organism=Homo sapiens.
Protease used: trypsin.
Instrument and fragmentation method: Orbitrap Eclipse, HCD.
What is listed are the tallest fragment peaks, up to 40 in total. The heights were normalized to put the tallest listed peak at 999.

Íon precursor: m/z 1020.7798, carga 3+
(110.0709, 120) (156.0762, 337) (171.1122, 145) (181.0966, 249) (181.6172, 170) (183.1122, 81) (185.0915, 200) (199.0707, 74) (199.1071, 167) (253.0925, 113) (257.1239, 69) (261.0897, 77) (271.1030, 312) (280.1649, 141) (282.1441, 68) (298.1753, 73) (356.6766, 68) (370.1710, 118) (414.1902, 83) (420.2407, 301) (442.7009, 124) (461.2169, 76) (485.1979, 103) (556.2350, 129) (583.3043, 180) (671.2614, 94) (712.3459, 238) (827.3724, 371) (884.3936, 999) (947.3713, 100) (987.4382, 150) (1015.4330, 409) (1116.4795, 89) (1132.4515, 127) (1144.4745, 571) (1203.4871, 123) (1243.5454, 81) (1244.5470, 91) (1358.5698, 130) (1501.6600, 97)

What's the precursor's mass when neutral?
Neutral mass: 3059.318 Da; formula: (m/z − 1.00728) × 3.

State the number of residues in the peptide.
A total of 25 residues.

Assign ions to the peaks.
mz,ion
110.0709,imm. H
156.0762,y1
171.1122,internal VA
181.0966,internal TP-H2O
199.1071,internal TP
253.0925,y2-H2O
257.1239,internal AGQ
261.0897,internal ME
271.1030,y2
280.1649,internal PTV-H2O
298.1753,internal PTV
370.1710,y3
420.2407,b1
485.1979,y4
556.2350,y5
583.3043,b2
671.2614,y6
712.3459,b3
827.3724,b4
884.3936,b5
947.3713,y8
987.4382,a6
1015.4330,b6
1116.4795,a7
1132.4515,y10
1144.4745,b7
1203.4871,y11
1243.5454,b8
1244.5470,b8 iso1
1358.5698,b9

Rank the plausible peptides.
(tmtpro)-DYEDGMEVDTTPTVAGQFEDADVDH
Reliability: 99%

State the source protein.
Methylosome subunit pICln (CLNS1A, P54105), residues 213 to 237.